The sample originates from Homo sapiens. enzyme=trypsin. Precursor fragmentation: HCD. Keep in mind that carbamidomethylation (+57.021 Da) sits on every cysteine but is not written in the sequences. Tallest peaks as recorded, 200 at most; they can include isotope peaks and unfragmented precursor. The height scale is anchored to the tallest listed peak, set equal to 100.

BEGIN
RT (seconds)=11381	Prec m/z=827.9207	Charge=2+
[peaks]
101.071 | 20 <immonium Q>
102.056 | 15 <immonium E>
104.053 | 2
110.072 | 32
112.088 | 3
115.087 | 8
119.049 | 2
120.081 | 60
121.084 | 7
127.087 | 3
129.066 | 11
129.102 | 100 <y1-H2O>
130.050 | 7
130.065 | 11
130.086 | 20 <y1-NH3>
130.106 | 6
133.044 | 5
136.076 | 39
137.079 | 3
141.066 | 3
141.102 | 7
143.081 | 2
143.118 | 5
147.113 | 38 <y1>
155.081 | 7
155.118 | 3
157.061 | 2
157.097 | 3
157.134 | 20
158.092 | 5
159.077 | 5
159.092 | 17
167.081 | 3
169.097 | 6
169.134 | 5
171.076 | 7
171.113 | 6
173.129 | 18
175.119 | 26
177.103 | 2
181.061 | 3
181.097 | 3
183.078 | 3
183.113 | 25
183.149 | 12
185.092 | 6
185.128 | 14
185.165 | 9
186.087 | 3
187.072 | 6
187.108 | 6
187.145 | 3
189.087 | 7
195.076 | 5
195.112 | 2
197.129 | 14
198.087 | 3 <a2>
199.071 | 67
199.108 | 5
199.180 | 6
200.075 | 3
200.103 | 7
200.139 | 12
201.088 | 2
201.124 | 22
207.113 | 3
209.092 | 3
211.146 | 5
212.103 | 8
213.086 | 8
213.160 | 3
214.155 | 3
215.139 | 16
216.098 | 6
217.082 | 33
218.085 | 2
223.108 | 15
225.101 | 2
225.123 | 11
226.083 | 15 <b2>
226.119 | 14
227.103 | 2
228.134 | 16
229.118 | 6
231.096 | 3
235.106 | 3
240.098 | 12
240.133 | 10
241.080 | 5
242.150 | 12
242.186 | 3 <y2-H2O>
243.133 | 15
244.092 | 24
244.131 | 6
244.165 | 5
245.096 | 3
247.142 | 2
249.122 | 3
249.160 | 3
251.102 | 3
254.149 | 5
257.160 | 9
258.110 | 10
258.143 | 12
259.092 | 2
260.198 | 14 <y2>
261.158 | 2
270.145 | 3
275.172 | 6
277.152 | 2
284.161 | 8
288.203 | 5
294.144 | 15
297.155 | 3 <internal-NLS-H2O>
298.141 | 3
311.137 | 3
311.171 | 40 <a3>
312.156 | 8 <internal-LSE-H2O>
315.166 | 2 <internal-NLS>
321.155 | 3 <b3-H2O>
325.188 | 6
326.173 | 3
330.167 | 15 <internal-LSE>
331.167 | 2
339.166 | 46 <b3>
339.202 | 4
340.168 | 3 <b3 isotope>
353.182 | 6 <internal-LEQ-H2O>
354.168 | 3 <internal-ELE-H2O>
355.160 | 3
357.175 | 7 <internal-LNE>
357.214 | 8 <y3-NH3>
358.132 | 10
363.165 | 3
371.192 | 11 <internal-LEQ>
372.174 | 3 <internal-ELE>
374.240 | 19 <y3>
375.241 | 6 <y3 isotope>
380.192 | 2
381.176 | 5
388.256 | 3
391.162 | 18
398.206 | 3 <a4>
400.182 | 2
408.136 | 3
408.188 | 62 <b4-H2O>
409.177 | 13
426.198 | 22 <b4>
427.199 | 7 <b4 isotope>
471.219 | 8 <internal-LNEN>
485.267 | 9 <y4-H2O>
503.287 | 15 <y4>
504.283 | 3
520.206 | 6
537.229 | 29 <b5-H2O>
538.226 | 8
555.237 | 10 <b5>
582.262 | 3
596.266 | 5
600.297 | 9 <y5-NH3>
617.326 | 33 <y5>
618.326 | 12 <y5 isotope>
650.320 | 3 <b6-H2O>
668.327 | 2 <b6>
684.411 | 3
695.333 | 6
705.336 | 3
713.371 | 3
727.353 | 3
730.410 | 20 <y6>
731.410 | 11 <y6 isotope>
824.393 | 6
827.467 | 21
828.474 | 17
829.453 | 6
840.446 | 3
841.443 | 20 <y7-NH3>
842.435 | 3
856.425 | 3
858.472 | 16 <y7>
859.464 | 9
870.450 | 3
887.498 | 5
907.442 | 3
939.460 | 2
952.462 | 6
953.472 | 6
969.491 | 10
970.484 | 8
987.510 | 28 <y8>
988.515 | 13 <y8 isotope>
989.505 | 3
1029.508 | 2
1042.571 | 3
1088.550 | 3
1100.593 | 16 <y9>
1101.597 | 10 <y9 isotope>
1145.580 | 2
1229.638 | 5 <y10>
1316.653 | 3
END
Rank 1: (-17.03)-QNLSELEQLNENLK
Conf.: 0.99
Alternative assignments: nothing close
Chemical formula: C70H115N19O27
Calculated monoisotopic mass: 1653.8210 Da
Mass error: +3.5 ppm
Intensity explained: 39%
Backbone bonds with an ion: 12 of 13
Protein: Thyroid receptor-interacting protein 11 (TRIP11, Q15643)
Protein positions: 656-669
Neutral mass: 1653.827 Da
Order not shown by the fragments: Q1-N2